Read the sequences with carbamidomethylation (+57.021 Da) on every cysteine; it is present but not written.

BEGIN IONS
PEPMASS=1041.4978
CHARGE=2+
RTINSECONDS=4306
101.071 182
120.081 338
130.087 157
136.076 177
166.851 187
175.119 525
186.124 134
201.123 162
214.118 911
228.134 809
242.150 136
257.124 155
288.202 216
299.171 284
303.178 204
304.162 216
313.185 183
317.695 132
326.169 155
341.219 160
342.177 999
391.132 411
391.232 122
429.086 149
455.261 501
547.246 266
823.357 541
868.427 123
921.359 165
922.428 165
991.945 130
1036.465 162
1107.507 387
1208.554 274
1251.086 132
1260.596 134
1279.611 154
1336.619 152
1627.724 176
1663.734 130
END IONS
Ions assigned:
175.119: y1 +R
304.162: y2 +E
547.246: y4 +NE
823.357: y6 +FE
922.428: y7 +V
1036.465: y8 +N
1107.507: y9 +A
1208.554: y10 +T
1336.619: y11 +Q
1627.724: y13 +YQ
214.118: b2 +(+43.01)-AV
342.177: b3 +Q
455.261: b4 +L
186.124: a2
228.134: internal-VQ
242.150: internal-QL
257.124: internal-QQ
341.219: internal-VQL
101.071: Q immonium
120.081: F immonium
136.076: Y immonium
Suggested sequence: (+43.01)-AVQLYQQTANVFENEER 0.99
Modifications: carbamylation on the N-terminus; Mass error: -0.2 ppm; Bond coverage: 12 of 16; Observed mass: 2080.981 Da

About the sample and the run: Biological source: Homo sapiens. Proteins were subjected to digestion with trypsin. Fragmentation mode: HCD.